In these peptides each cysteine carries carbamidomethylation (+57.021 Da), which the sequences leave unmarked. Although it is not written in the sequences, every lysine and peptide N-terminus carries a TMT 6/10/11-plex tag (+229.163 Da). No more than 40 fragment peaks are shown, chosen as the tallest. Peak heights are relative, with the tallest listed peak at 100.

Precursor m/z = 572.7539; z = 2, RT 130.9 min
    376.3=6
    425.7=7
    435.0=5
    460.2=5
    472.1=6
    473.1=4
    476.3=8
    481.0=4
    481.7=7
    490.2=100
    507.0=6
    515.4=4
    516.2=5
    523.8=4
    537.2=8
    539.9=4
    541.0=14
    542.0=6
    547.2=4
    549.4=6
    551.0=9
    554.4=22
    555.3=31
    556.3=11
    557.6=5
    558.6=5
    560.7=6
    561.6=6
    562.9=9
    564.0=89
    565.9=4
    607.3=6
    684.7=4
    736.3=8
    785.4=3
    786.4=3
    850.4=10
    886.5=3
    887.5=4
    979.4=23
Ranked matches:
1. TEM[Oxidation]ENEF, 80%
Fragment annotation:
    376.3=6 ?
    425.7=7 ?
    435.0=5 ?
    460.2=5 b2
    472.1=6 ?
    473.1=4 ?
    476.3=8 ?
    481.0=4 ?
    481.7=7 ?
    490.2=100 ?
    507.0=6 ?
    515.4=4 ?
    516.2=5 ?
    523.8=4 ?
    537.2=8 ?
    539.9=4 ?
    541.0=14 ?
    542.0=6 ?
    547.2=4 ?
    549.4=6 ?
    551.0=9 ?
    554.4=22 ?
    555.3=31 ?
    556.3=11 ?
    557.6=5 ?
    558.6=5 ?
    560.7=6 ?
    561.6=6 ?
    562.9=9 ?
    564.0=89 precursor-H2O(2+)
    565.9=4 ?
    607.3=6 b3
    684.7=4 ?
    736.3=8 b4
    785.4=3 ?
    786.4=3 ?
    850.4=10 b5
    886.5=3 ?
    887.5=4 ?
    979.4=23 b6

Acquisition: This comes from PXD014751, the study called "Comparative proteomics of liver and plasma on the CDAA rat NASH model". Sample source (organism): Rattus norvegicus. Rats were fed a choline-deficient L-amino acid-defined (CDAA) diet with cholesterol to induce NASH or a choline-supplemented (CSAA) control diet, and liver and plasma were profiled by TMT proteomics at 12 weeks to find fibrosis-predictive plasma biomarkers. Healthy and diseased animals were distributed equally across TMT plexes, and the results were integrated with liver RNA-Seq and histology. The sample: strain: Han Wistar (RjHan:WI); time: 12 weeks on diet; diet: CDAA and CSAA animals mixed in one TMT plex. Proteins were digested with trypsin. Instrument = Orbitrap Fusion Lumos; fragmentation = CID. Fragment masses are of low resolution, good to about 0.5 m/z.